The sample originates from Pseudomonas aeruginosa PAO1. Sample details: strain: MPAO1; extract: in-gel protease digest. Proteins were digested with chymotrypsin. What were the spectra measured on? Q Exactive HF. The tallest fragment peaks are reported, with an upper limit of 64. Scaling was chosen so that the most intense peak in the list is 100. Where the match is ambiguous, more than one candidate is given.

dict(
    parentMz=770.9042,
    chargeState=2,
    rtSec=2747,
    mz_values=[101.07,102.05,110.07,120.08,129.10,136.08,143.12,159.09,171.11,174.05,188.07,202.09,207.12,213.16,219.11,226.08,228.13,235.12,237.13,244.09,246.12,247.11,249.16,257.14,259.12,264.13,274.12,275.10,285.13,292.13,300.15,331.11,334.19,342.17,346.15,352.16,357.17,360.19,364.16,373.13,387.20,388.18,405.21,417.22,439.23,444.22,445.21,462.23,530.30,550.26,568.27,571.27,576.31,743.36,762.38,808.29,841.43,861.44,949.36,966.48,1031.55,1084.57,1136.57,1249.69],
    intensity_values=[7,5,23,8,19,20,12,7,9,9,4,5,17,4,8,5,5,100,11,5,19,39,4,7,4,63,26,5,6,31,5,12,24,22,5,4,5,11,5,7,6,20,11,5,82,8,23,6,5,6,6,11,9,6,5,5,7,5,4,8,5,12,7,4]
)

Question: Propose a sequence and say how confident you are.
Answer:
  QYIGIGEVLEPHVS	confident

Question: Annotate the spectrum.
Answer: 101.07 is a1, 102.05 is imm. E, 110.07 is imm. H, 136.08 is imm. Y, 143.12 is internal IG-CO, 171.11 is internal IG, 207.12 is internal PH-CO, 213.16 is internal VL, 228.13 is internal GIG, 235.12 is internal PH, 237.13 is internal HV, 264.13 is a2, 274.12 is b2-H2O, 275.10 is b2-NH3, 292.13 is b2, 300.15 is internal IGE, 334.19 is internal PHV, 342.17 is y3, 346.15 is internal EPH-H2O, 357.17 is internal GIGE, 364.16 is internal EPH, 387.20 is b3-H2O, 388.18 is b3-NH3, 405.21 is b3, 439.23 is y4, 444.22 is b4-H2O, 445.21 is b4-NH3, 462.23 is b4, 550.26 is y5-H2O, 568.27 is y5, 743.36 is b7-H2O, 762.38 is parent-NH3++, 966.48 is y9, 1084.57 is b10-H2O, 1136.57 is y11

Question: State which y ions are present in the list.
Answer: y3, y4, y5, y9 and y11.

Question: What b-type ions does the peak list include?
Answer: b2, b3 and b4.